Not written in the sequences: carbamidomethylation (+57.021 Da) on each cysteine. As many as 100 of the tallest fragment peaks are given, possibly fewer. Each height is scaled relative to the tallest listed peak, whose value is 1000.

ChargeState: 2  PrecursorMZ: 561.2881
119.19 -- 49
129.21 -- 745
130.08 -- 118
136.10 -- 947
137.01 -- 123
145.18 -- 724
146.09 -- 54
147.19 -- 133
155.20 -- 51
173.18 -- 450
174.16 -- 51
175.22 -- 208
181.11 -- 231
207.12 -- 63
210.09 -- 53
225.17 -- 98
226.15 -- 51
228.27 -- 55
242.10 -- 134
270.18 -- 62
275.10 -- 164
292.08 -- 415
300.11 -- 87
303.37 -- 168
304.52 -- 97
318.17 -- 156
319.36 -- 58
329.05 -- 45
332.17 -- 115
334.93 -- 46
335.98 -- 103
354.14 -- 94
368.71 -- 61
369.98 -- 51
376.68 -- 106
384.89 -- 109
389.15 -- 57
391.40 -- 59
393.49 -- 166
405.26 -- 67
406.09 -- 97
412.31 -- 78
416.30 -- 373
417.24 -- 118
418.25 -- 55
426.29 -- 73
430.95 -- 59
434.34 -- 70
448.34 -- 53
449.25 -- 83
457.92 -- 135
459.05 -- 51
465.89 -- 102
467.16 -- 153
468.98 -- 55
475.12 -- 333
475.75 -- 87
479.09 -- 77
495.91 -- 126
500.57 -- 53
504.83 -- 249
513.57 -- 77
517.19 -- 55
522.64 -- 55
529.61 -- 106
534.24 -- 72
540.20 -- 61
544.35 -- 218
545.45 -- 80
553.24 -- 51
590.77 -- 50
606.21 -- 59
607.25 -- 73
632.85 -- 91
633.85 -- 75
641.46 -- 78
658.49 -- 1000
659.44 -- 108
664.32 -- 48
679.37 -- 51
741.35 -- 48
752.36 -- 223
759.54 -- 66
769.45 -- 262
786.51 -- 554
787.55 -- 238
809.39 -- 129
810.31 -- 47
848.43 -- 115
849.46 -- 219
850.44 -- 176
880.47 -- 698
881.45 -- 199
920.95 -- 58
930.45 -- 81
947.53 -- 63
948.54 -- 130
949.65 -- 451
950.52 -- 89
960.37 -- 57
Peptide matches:
  TAYQNQLQR, 99%
Mods: none; Theoretical neutral mass: 1120.5625 Da; Cleavages seen: 7 of 8; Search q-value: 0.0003; Neutral mass: 1120.562 Da; Residues the ladder does not order: T1-A2
Fragment annotation:
imm(Y)	136.10
a_2	145.18
b_2-H2O	155.20
b_2	173.18
y_1	175.22
y_2	303.37
b_3-H2O	318.17
y_3	416.30
y_3 13C	417.24
y_4	544.35
y_4 13C	545.45
y_5-NH3	641.46
y_5	658.49
y_5 13C	659.44
y_6-NH3	769.45
y_6	786.51
y_6 13C	787.55
b_8-NH3	930.45
b_8	947.53
y_7	949.65
y_7 13C	950.52

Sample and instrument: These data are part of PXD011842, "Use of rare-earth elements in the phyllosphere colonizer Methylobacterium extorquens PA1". Source species: Methylorubrum extorquens PA1. Sample conditions: strain: PA1; material: bacterial cells. The protease here was trypsin. Fragmentation: HCD; instrument: Orbitrap Fusion. Fragment tolerance: 0.5 m/z.